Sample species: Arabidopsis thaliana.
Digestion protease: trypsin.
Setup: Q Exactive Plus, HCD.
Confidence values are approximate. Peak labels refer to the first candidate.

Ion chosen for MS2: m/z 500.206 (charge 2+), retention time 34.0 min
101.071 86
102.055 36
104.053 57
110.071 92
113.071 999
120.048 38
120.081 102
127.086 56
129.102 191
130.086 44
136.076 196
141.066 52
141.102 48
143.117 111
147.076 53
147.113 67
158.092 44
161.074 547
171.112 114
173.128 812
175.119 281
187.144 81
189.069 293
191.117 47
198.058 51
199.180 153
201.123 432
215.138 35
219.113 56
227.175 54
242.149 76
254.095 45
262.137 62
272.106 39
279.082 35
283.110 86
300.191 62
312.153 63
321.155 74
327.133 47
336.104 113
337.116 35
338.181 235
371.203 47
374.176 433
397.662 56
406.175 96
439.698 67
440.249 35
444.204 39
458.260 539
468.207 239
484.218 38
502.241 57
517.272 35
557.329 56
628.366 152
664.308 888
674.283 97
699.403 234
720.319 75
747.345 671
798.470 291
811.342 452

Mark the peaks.
175.12  y1
338.18  y2
664.31  y4
811.34  y5
406.18  y5++
189.07  b2
336.10  b3
158.09  y1-NH3
321.16  y2-NH3
484.22  y3-NH3
747.35  y5-CH4SO
374.18  y5-CH4SO++
397.66  y5-NH3++
272.11  b3-CH4SO
161.07  a2
468.21  parent-CH4SO++
104.05  M immonium
136.08  Y immonium

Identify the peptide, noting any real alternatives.
GMM(+15.99)YYYR [fairly high]

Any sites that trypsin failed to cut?
None present.

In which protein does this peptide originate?
Callose synthase 12 (CALS12, Q9ZT82), residues 993 to 999 (not unique: other genes encoding it, 3).